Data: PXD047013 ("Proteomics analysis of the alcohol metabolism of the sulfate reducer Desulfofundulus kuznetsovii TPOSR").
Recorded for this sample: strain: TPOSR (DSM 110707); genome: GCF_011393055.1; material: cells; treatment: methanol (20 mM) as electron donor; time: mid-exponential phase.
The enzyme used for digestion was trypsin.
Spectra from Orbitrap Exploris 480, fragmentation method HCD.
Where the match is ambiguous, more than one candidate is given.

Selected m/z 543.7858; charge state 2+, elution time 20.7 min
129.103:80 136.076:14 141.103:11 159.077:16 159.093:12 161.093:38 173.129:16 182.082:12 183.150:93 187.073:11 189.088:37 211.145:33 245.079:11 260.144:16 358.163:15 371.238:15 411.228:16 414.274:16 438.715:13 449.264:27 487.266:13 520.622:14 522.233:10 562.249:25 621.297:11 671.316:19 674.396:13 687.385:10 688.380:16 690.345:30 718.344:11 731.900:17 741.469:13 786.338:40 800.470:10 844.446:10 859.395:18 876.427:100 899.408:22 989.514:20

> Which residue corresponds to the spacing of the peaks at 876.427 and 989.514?
Observed difference: 113.087. Matching residue: leucine or isoleucine (L/I). Residue mass: 113.084.

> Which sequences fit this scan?
- PIWKDENGK (98%)

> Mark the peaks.
y7 876.43
a2 183.15
y1-H2O 129.10
b2 211.15
y6 690.35
y5 562.25
y8 989.51
y7-NH3 859.40
y7++ 438.72
immonium W 159.09

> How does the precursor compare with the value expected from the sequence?
Calc. m/z 543.7826, error +6.0 ppm.

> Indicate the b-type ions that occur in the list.
b2.

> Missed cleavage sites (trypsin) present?
Missed cleavage count: 1; located after K4.